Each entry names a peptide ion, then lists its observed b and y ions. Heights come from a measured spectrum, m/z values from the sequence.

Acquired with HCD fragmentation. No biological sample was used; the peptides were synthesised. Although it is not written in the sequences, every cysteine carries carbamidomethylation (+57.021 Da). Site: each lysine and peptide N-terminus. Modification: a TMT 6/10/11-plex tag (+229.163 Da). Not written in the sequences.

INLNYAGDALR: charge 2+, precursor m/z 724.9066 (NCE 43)
175.119 78 y1
288.203 8 y2
343.254 32 b1
359.240 100 y3
457.297 48 b2
474.267 4 y4
531.289 5 y5
570.381 19 b3
602.326 7 y6
684.424 45 b4
765.389 7 y7
847.488 12 b5
879.432 8 y8
918.525 4 b6
975.546 2 b7
992.516 6 y9
1090.573 18 b8
1106.559 14 y10
1161.610 3 b9
1274.694 4 b10

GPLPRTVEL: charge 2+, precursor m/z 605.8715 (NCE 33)
132.102 5 y1
261.145 7 y2
287.192 37 b1
360.213 2 y3
375.745 32 b5^2+
384.244 2 b2
426.269 13 b6^2+
461.261 1 y4
475.803 15 b7^2+
497.328 64 b3
540.324 100 b8^2+
594.381 1 b4
617.362 1 y5
714.414 13 y6
827.499 2 y7
924.551 20 y8
950.598 2 b7
1079.641 1 b8

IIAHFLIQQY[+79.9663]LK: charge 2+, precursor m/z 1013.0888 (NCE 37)
343.254 86 b1
376.276 100 y1
456.338 83 b2
462.797 6 b6^2+
489.360 30 y2
527.375 82 b3
664.434 59 b4
732.389 20 y3
811.503 55 b5
924.587 49 b6
1037.671 30 b7
1101.591 27 y6
1165.729 14 b8
1214.675 23 y7
1293.788 7 b9
1361.743 14 y8
1498.802 10 y9

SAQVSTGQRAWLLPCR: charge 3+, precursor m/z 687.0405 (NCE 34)
175.119 100 y1
317.202 29 b1
388.239 14 b2
432.202 79 y3
516.298 43 b3
545.286 36 y4
572.817 43 b9^2+
600.327 14 y9^2+
608.336 14 b10^2+
615.366 36 b4
628.838 7 y10^2+
658.370 36 y5
679.362 14 y11^2+
701.375 43 b11^2+
702.398 43 b5
722.878 7 y12^2+
757.917 64 b12^2+
772.412 7 y13^2+
803.446 14 b6
814.460 79 b13^2+
836.441 7 y14^2+
844.450 29 y6
860.468 7 b7
871.960 14 y15^2+
915.487 36 y7
943.001 14 b15^2+

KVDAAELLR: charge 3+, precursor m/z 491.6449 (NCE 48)
175.119 80 y1
288.203 8 y2
294.218 9 b1^2+
343.752 4 b2^2+
401.265 100 b3^2+
436.784 35 b4^2+
472.302 34 b5^2+
530.330 3 y4
536.824 22 b6^2+
587.428 3 b1
593.366 2 b7^2+
601.367 4 y5
672.404 31 y6
787.431 5 y7
801.523 4 b3
872.561 2 b4
886.499 5 y8
943.598 2 b5
1072.640 2 b6

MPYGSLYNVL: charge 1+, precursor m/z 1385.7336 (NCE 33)
231.170 1 y2
345.213 3 y3
361.211 100 b1
458.263 11 b2
621.327 27 b3
678.348 23 b4
765.380 61 b5
878.464 52 b6
1025.530 18 y9
1041.528 33 b7
1155.571 70 b8
1254.639 22 b9

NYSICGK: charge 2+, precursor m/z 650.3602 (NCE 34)
344.213 89 b1
376.276 87 y1
433.297 62 y2
507.276 53 b2
593.328 96 y3
594.308 100 b3
706.412 44 y4
707.393 61 b4
793.444 70 y5
867.423 21 b5
956.507 65 y6

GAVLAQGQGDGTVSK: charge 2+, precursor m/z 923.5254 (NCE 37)
287.192 16 b1
358.229 63 b2
376.276 31 y1
457.297 100 b3
463.308 53 y2
562.376 18 y3
570.381 79 b4
641.418 52 b5
663.424 7 y4
720.445 71 y5
769.477 32 b6
826.498 11 b7
835.472 10 y6
892.494 27 y7
954.557 13 b8
1011.578 4 b9
1020.552 7 y8
1077.574 30 y9
1126.605 23 b10
1183.627 3 b11
1205.632 12 y10
1276.669 23 y11
1284.675 8 b12
1383.743 3 b13
1389.754 12 y12
1470.775 3 b14

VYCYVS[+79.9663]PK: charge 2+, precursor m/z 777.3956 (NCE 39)
329.239 64 b1
376.276 76 y1
473.328 100 y2
492.302 27 b2
652.333 39 b3
815.396 23 b4
914.464 14 b5

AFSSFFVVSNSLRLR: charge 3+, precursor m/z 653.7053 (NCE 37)
175.119 100 y1
288.203 21 y2
301.207 27 b1
472.785 15 y8^2+
535.308 15 b3
622.340 52 b4
756.420 15 y13^2+
769.408 93 b5
829.954 28 y14^2+
836.456 24 b13^2+
845.495 24 y7
892.998 15 b14^2+
916.477 82 b6
944.564 23 y8
1015.545 35 b7

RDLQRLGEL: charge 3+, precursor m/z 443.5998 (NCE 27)
132.102 58 y1
193.639 8 b1^2+
251.153 100 b2^2+
449.775 8 b5^2+
587.351 25 y5
599.349 8 b8^2+
828.494 25 y7

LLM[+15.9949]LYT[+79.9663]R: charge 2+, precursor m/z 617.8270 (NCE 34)
175.119 98 y1
343.254 100 b1
456.338 52 b2
603.374 41 b3
716.458 32 b4
879.521 26 b5